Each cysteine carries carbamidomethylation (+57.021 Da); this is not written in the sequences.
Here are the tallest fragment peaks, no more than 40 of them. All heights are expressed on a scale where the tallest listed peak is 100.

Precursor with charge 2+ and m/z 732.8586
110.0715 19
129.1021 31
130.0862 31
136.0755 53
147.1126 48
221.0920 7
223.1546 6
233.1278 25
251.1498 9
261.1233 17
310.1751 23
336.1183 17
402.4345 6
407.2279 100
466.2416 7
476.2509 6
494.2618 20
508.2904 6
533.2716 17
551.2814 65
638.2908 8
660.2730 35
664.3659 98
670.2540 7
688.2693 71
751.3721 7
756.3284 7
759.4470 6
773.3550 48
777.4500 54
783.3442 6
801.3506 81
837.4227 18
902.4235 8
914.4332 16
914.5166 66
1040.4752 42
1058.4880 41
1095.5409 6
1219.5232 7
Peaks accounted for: y1 = 147.1126 | y2 = 310.1751 | y3 = 407.2279 | y4 = 494.2618 | y5 = 551.2814 | y6 = 664.3659 | y7 = 777.4500 | y8 = 914.5166 | b2 = 221.0920 | b3 = 336.1183 | b6 = 688.2693 | b7 = 801.3506 | b8 = 914.4332 | b10 = 1058.4880 | y1-18 = 129.1021 | y1-17 = 130.0862 | y4-18 = 476.2509 | y5-18 = 533.2716 | b6-18 = 670.2540 | b7-18 = 783.3442 | b10-18 = 1040.4752 | a6 = 660.2730 | a7 = 773.3550 | internal HI-28 = 223.1546 | internal PY-28 = 233.1278 | internal HI = 251.1498 | internal PY = 261.1233 | internal SQHI = 466.2416 | Imm-H = 110.0715 | Imm-Y = 136.0755
Possible sequences:
  YGDSQHIIGSPYK	0.99
Explained intensity: 93%
Bond coverage: 10 of 12
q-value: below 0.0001
Precursor neutral mass: 1463.703 Da
Stretches of unproven order: Y1-G2, S4-Q5

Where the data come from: Species: Schistosoma mansoni. Sample details: material: esophageal fragment of adult worm; time: adult, 45 days after mouse infection. The protein sample was treated with trypsin for digestion. Recorded on Q Exactive HF.